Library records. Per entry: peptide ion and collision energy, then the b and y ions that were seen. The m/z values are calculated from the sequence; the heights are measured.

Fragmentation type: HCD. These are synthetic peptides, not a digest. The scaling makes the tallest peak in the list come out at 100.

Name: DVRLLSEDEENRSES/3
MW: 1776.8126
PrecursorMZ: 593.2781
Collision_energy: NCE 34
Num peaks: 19
106.0499 80 y1+
215.1026 14 b2+
322.1245 5 y3+
342.7056 7 b6++
371.2037 36 b3+
478.2256 10 y4+
484.2878 48 b4+
592.2686 92 y5+
597.3719 100 b5+
684.4039 56 b6+
721.3111 85 y6+
728.8550 25 b12++
772.3710 15 b13++
813.4465 56 b7+
836.8923 48 b14++
850.3537 34 y7+
928.4734 87 b8+
965.3807 31 y8+
1057.5160 19 b9+

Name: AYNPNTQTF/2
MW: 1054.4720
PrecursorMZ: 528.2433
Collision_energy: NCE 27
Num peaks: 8
166.0863 100 y1+
235.1077 36 b2+
267.1339 50 y2+
349.1506 23 b3+
395.1925 9 y3+
707.3359 31 y6+
789.3526 18 b7+
890.4003 14 b8+

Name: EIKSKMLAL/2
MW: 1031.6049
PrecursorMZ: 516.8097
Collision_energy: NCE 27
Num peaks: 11
132.1019 81 y1+
203.1390 70 y2+
243.1339 18 b2+
395.7464 65 y7++
451.2624 49 b8++
452.2884 43 y8++
575.3585 18 y5+
662.3906 61 y6+
717.3964 23 b6+
790.4855 100 y7+
830.4804 30 b7+

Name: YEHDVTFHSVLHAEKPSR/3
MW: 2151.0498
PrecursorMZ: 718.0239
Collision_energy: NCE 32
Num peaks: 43
175.1190 19 y1+
262.1510 2 y2+
293.1132 15 b2+
344.1928 3 y6++
359.2037 44 y3+
412.7223 65 y7++
430.1721 38 b3+
469.2643 20 y8++
487.2987 61 y4+
515.2249 23 b8++
545.1990 37 b4+
558.7409 39 b9++
562.3146 22 y10++
608.2751 9 b10++
616.3413 46 y5+
630.8440 41 y11++
644.2675 16 b5+
664.8171 6 b11++
687.3784 100 y6+
704.3782 20 y12++
733.3466 6 b12++
745.3151 7 b6+
754.9020 37 y13++
768.8651 2 b13++
804.4363 36 y14++
824.4373 96 y7+
833.3864 3 b14++
861.9497 54 y15++
892.3835 11 b7+
897.4339 1 b15++
930.4792 22 y16++
937.5214 49 y8+
995.0005 1 y17++
1029.4425 4 b8+
1036.5898 22 y9+
1116.4745 5 b9+
1123.6218 34 y10+
1215.5430 3 b10+
1260.6808 11 y11+
1328.6270 7 b11+
1407.7491 3 y12+
1508.7969 2 y13+
1607.8652 1 y14+

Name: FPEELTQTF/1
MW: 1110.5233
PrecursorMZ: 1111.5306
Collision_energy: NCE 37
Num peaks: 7
166.0863 20 y1+
245.1284 67 b2+
267.1339 7 y2+
374.1711 75 b3+
503.2137 100 b4+
616.2977 16 b5+
717.3454 6 b6+

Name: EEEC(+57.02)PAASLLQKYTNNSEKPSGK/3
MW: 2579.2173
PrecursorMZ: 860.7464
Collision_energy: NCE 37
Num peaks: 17
147.1128 7 y1+
204.1343 22 y2+
259.0925 32 b2+
291.1663 16 y3+
388.1351 10 b3+
388.2191 100 y4+
516.3140 20 y5+
645.3566 7 y6+
676.8439 4 y12++
732.3887 13 y7+
846.4316 8 y8+
897.4733 5 y16++
960.4745 10 y9+
1017.0367 11 y19++
1061.5222 19 y10+
1224.5854 19 y11+
1352.6804 14 y12+

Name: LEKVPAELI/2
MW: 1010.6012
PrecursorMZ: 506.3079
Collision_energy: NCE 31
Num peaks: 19
132.1019 71 y1+
243.1339 26 b2+
245.1860 49 y2+
284.1787 2 b5++
319.6972 4 b6++
371.2289 15 b3+
374.2286 2 y3+
384.2185 17 b7++
440.7606 3 b8++
449.7658 1 y8++
470.2973 60 b4+
542.3184 29 y5+
567.3501 4 b5+
638.3872 28 b6+
641.3868 5 y6+
767.4298 100 b7+
769.4818 18 y7+
880.5139 25 b8+
898.5244 10 y8+

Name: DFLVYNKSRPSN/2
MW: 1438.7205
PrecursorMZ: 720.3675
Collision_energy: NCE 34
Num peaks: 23
133.0608 1 y1+
220.0928 2 y2+
263.1026 100 b2+
317.1456 10 y3+
344.6905 1 y6++
376.1867 66 b3+
401.7119 4 y7++
473.2467 5 y4+
475.2551 11 b4+
483.2436 13 y8++
532.7778 11 y9++
560.2787 21 y5+
562.2984 2 b9++
589.3198 9 y10++
638.3184 1 b5+
654.3408 3 b11++
662.8541 3 y11++
688.3737 16 y6+
802.4166 28 y7+
965.4799 54 y8+
1064.5483 21 y9+
1123.5895 3 b9+
1177.6324 4 y10+

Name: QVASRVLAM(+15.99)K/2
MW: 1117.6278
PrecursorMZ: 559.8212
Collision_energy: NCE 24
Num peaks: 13
147.1128 25 y1+
228.1343 40 b2+
294.1482 27 y2+
299.1714 9 b3+
365.1853 36 y3+
478.2694 17 y4+
486.7684 28 b9++
542.3045 39 b5+
754.4570 42 b7+
820.4709 10 y7+
825.4941 35 b8+
891.5081 100 y8+
972.5295 38 b9+